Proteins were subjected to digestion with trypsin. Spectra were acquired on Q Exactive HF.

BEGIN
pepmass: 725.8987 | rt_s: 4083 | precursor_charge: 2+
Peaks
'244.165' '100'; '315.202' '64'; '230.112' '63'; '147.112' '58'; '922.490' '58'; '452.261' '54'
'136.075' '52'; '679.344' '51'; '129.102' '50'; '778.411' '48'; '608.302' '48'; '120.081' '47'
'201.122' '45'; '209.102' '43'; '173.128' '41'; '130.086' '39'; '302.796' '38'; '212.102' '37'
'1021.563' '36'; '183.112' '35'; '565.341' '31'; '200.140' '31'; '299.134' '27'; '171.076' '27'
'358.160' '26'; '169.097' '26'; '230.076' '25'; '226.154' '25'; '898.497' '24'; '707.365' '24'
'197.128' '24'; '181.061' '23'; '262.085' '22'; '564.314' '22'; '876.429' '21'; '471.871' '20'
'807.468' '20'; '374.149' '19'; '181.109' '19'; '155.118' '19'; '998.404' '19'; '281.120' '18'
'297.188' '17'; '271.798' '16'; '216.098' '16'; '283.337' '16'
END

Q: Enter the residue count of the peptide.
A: Peptide length = 13 residues.

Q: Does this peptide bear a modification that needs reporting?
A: Negative.

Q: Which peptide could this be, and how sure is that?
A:
1. LSTQVDEILHAPK: 99%

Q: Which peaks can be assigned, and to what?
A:
y1-H2O: 129.102
y1-NH3: 130.086
y1: 147.112
a2: 173.128
b2-H2O: 183.112
b2: 201.122
y2-H2O: 226.154
y2: 244.165
y3-H2O: 297.188
y3: 315.202
DEI internal: 358.160
y4: 452.261
y5: 565.341
y7: 807.468
y8: 922.490
y9: 1021.563